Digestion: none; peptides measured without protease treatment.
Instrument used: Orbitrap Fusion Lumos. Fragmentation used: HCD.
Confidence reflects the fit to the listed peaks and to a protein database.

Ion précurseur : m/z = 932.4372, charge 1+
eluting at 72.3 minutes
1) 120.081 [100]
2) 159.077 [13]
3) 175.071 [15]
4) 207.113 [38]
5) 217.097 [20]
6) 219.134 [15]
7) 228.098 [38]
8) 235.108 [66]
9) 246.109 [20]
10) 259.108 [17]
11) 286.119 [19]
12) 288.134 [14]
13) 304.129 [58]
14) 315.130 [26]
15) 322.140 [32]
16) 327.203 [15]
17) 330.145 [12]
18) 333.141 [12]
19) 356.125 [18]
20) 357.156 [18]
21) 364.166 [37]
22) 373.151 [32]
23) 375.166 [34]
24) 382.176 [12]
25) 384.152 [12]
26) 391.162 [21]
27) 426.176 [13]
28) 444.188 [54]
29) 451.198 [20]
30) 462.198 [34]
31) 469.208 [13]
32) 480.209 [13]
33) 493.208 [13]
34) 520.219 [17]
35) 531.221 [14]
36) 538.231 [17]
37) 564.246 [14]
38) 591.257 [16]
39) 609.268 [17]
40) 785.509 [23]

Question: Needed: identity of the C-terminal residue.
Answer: It is leucine or isoleucine (L/I).

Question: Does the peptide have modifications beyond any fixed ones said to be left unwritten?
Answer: No, none to report.

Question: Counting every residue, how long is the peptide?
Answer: The peptide is 9 residues long.

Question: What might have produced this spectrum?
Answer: FSFSSASSL (very strong)

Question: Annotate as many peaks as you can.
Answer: imm F at 120.081, a2 at 207.113, y2 at 219.134, int. SSA-H2O at 228.098, b2 at 235.108, int. SSA at 246.109, int. SFS-H2O at 304.129, int. SFS at 322.140, int. SSAS at 333.141, b3 at 382.176, b4-H2O at 451.198, b4 at 469.208, b5-H2O at 538.231, b6-H2O at 609.268

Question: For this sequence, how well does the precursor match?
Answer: From the calculated m/z, 932.4360, an error of +1.3 ppm follows.

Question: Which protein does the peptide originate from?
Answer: H2.0-like homeobox protein (HLX, Q14774), residues 434 to 442.